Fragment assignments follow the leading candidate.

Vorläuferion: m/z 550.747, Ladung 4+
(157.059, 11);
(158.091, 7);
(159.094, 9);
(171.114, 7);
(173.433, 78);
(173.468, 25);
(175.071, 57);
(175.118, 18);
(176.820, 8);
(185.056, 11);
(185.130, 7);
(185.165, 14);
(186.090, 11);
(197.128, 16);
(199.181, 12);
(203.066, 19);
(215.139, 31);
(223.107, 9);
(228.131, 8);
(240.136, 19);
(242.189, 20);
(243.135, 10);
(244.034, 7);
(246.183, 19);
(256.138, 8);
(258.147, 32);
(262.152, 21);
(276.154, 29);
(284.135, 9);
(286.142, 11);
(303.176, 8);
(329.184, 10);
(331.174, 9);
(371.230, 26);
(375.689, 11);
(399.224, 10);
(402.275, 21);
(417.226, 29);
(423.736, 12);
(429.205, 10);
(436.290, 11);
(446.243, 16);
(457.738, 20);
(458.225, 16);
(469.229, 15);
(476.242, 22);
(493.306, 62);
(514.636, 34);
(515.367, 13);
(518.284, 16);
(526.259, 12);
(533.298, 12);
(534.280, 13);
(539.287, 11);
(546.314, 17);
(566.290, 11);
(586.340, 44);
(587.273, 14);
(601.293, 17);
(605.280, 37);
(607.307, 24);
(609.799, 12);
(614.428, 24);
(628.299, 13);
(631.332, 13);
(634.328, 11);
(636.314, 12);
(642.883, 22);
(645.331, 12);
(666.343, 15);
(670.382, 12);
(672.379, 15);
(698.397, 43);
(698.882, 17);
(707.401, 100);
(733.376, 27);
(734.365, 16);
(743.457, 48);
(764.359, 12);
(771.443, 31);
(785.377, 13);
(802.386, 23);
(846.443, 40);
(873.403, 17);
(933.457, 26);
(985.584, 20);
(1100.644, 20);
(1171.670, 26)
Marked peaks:
175.071: a2
846.443: y7
605.280: y5
258.147: y2-H2O
276.154: y2
733.376: y6
371.230: int ELK
476.242: y4
203.066: b2
601.293: y10-NH3²⁺
458.225: y4-H2O
666.343: y11²⁺
587.273: y5-H2O
628.299: y15³⁺
423.736: y7²⁺
609.799: y10²⁺
185.056: b2-H2O
329.184: int KEA
Possible identities:
1. DSDM(ox)KEM(ox)LNEELKEAEEK	0.99
PTMs: oxidation on M4 and oxidation on M7
Formula: C88H146N22O39S2
Calculated monoisotopic mass: 2198.9559 Da
Matched intensity: 23%
Bonds covered: 9 of 17
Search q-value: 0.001
Source protein: Peptide chain release factor 1 (prfA, Q8R5W0)
Species: Fusobacterium nucleatum
Observed mass: 2198.959 Da

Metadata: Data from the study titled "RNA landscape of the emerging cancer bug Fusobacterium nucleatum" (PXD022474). The sample was taken from Fusobacterium nucleatum subsp. nucleatum ATCC 23726. Protease for the digest: trypsin. Spectra were recorded on Orbitrap Fusion using HCD fragmentation.